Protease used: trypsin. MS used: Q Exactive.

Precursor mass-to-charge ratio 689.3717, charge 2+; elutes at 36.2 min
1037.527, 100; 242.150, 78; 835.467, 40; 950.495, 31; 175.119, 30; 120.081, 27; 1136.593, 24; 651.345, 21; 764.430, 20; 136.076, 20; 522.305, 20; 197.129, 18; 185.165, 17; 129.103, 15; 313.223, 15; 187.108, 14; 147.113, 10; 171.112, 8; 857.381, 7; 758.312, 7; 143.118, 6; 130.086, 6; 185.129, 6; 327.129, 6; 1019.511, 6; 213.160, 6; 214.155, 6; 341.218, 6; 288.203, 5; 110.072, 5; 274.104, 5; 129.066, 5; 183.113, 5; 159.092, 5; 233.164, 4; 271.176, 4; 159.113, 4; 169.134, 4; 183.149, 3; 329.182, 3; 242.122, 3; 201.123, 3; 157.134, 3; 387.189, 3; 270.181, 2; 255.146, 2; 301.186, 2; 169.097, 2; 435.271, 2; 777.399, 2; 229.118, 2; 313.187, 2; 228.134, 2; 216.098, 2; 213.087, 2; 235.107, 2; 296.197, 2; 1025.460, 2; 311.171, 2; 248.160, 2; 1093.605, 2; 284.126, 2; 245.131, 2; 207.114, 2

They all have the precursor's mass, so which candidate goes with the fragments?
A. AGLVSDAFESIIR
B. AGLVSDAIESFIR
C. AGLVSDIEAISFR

B, which is AGLVSDAIESFIR. Matching b and y ions: 10 for A, 13 for B and 9 for C.

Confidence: 0.99
Ions assigned:
- 120.08: immonium F
- 129.07: b2
- 143.12: int(GL-CO)
- 157.13: int(AI-CO)
- 159.11: int(VS-CO)
- 169.10: int(VS-H2O)
- 171.11: int(GL)
- 175.12: y1
- 185.13: int(AI)
- 185.17: int(LV-CO)
- 187.11: int(VS)
- 207.11: int(SF-CO)
- 213.16: int(LV)
- 214.16: a3
- 235.11: int(SF)
- 242.15: b3
- 270.18: int(GLV)
- 271.18: y2-NH3
- 274.10: int(SDA)
- 288.20: y2
- 313.22: a4
- 341.22: b4
- 387.19: int(SDAI)
- 435.27: y3
- 522.31: y4
- 651.35: y5
- 764.43: y6
- 835.47: y7
- 950.50: y8
- 1019.51: y9-H2O
- 1037.53: y9
- 1136.59: y10